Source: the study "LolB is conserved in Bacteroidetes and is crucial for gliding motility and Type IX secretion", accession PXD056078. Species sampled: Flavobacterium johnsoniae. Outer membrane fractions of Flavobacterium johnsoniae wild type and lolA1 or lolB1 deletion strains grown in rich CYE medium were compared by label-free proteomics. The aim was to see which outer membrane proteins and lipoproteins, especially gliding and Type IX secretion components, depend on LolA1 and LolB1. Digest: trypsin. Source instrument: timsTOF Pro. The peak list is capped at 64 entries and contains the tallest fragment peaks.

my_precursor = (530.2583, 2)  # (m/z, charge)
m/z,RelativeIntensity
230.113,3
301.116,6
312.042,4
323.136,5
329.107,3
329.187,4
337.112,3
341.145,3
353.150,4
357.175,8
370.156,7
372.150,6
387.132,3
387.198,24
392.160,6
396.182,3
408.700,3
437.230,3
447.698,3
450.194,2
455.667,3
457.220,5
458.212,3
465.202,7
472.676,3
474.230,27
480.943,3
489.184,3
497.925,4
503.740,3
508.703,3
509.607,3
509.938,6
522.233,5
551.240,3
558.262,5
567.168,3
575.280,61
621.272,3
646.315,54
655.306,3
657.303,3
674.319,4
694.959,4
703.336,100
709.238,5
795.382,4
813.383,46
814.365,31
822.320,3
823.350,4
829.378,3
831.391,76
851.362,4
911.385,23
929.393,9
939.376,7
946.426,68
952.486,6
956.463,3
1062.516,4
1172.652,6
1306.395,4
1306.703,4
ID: IDQGATSPDR
Reliability: 0.99
PTMs: none
Error: +2.6 ppm
Source protein: Iron complex outermembrane recepter protein (SAMN05444388_101738, A0A1M5H7Y5)
Residues the ladder does not order: P8-R10
Interpreted peaks:
230.113 → internal-GAT
301.116 → internal-DQG
329.187 → a3
357.175 → b3
372.150 → internal-DQGA
387.198 → y3
396.182 → b4-H2O
465.202 → y9-NH3++
474.230 → y4
575.280 → y5
646.315 → y6
655.306 → b7-H2O
703.336 → y7
813.383 → y8-H2O
814.365 → y8-NH3
831.391 → y8
929.393 → y9-NH3
946.426 → y9